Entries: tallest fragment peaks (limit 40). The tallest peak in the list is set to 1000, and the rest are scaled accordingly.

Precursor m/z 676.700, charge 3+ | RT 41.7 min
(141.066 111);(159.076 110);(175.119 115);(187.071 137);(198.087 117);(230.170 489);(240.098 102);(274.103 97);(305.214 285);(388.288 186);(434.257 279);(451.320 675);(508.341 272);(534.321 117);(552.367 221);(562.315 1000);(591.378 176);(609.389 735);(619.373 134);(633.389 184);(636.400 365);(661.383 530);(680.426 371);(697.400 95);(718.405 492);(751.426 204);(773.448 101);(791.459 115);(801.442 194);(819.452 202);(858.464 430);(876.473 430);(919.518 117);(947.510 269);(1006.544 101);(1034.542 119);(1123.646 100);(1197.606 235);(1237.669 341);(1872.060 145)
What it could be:
#1 (tmtpro)-EQVGTGASGEQAGTK(tmtpro) (99%)
Modifications: a TMTpro tag on the N-terminus and a TMTpro tag on K15 | Formula: C72[13C]14H144N20[15N]4O31 | Share of listed intensity explained: 71% | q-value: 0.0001 | Order not fixed by the main ion series: G9-Q11
Ion assignments: 141.066 internal-GT-H2O | 159.076 internal-GT | 187.071 internal-GE | 274.103 internal-SGE | 305.214 cleaved tag | 434.257 b1 | 451.320 y1 | 534.321 a2 | 552.367 y2 | 562.315 b2 | 591.378 y3-H2O | 609.389 y3 | 633.389 a3 | 661.383 b3 | 680.426 y4 | 718.405 b4 | 791.459 y5-NH3 | 801.442 b5-H2O | 819.452 b5 | 858.464 b6-H2O | 876.473 b6 | 919.518 y6-H2O | 947.510 b7 | 1006.544 a8 | 1034.542 b8

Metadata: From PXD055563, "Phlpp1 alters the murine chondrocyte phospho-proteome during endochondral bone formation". Taxonomy: Mus musculus. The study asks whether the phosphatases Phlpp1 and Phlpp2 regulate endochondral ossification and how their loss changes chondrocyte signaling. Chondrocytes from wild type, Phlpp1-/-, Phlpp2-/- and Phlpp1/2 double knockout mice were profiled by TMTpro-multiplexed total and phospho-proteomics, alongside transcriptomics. Sample conditions: material: chondrocytes; extract: total protein (unenriched); fraction: 07. The peptides come from proteins digested with trypsin. Mass spectrometer used: Orbitrap Fusion Lumos.